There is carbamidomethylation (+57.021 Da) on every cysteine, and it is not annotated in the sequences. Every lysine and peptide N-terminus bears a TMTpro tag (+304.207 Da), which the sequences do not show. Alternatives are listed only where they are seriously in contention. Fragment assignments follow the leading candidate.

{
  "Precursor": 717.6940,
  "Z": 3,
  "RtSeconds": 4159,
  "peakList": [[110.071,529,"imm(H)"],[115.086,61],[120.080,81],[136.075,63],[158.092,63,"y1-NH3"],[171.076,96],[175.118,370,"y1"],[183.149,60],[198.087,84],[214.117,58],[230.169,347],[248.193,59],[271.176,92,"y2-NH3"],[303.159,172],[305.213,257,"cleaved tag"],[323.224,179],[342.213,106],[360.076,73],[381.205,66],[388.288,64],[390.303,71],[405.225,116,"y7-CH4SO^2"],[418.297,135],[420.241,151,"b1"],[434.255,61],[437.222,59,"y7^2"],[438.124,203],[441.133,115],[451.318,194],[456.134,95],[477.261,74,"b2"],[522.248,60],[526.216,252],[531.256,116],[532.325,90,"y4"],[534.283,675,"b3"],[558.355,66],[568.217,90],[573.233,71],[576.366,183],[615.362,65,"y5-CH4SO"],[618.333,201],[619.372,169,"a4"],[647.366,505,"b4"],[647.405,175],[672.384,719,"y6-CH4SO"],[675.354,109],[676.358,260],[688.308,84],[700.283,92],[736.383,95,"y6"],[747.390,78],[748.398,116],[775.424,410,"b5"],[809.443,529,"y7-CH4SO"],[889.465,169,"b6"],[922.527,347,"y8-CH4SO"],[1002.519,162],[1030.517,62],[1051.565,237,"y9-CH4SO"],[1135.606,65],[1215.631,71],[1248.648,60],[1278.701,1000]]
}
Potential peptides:
1. DGGLQNM(ox)ELHGM(ox)IMLR (prob. 0.95)
PTMs: oxidation on M7 and oxidation on M12
Mass error: -0.2 ppm
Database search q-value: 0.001
Source protein: Coatomer subunit delta (Arcn1, Q5XJY5)
Position in protein: 289-304
Species: Mus musculus
Measured neutral mass: 2150.060 Da
Order taken from the database: M7-L9, G11-M12, I13-L15

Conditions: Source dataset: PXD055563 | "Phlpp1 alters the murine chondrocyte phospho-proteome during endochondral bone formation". Biological source: Mus musculus. Recorded for this sample: material: chondrocytes; extract: total protein (unenriched); fraction: 09. The digestion used trypsin. MS instrument: Orbitrap Fusion Lumos.